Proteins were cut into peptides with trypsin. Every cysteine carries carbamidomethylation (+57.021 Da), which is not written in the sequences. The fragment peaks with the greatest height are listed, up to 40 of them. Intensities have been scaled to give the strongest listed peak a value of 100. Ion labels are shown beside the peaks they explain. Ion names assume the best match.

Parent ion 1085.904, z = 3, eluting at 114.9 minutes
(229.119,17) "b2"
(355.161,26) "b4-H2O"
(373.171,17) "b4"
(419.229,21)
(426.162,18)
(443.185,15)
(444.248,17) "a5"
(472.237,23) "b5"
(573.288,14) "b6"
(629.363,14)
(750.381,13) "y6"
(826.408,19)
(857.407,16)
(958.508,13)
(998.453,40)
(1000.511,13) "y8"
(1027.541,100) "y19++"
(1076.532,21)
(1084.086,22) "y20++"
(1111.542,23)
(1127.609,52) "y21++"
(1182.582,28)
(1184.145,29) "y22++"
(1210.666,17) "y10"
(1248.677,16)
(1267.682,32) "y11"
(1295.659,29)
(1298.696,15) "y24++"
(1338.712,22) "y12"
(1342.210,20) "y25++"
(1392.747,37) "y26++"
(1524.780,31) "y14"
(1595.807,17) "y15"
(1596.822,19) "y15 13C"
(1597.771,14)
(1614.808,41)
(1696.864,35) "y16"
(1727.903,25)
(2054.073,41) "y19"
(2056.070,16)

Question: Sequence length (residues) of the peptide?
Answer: Peptide length = 31 residues.

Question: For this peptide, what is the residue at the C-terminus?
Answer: Residue: arginine (R).

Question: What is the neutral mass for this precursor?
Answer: Applying (m/z − 1.00728) × 3 yields 3254.690 Da.

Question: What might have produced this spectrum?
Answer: DLSGVTSTQISLPFITAGEAGPLHLEMTLTR
P(correct): 99%

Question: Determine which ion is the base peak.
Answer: That's y19++ at m/z 1027.541, in other words the last 19 residues (PFITAGEAGPLHLEMTLTR), charge 2+.